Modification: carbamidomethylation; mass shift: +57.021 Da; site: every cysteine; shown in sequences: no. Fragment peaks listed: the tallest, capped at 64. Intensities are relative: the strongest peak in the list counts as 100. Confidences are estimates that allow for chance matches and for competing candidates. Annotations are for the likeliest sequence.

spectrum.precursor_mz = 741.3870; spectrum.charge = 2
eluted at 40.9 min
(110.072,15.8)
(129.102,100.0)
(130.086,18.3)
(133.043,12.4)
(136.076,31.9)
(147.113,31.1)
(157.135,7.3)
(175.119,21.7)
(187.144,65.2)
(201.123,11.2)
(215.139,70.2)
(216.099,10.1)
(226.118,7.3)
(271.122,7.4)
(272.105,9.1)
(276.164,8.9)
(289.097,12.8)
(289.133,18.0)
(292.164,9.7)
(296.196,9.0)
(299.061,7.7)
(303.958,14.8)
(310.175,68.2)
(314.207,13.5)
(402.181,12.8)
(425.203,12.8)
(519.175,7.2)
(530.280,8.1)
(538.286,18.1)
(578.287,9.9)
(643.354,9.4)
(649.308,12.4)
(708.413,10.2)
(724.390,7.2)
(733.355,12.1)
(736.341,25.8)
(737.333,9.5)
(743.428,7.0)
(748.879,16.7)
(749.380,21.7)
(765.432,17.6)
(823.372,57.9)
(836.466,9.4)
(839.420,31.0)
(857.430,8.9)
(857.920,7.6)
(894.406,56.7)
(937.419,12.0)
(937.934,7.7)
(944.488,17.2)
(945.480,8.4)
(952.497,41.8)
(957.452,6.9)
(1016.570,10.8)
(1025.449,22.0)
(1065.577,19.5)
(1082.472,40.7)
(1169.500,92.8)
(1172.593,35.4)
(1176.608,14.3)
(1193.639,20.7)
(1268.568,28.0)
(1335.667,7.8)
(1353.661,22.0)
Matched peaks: 129.102 [y1-H2O] | 130.086 [y1-NH3] | 133.043 [C(cam) immonium] | 136.076 [Y immonium] | 147.113 [y1] | 271.122 [b2-H2O] | 272.105 [b2-NH3] | 289.133 [b2] | 292.164 [y2-H2O] | 310.175 [y2] | 402.181 [CQI internal] | 425.203 [y3] | 530.280 [b4] | 538.286 [y4] | 578.287 [b10-NH3++] | 643.354 [b5] | 839.420 [y7] | 944.488 [b8] | 952.497 [y8] | 1065.577 [y9] | 1172.593 [b10] | 1176.608 [y10-NH3] | 1193.639 [y10] | 1335.667 [b11] | 1353.661 [y11]
Plausible peptides:
1. KCQILVSDIDYK [confident, 99%]
Modifications: only the fixed ones; Elemental formula: C65H108N16O21S; Precursor mass error: -0.1 ppm; Matched intensity: 43%; Precursor neutral mass: 1480.759 Da

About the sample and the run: The sample comes from Mus musculus. Digested with trypsin. Acquisition details: instrument Q Exactive HF, fragmentation HCD.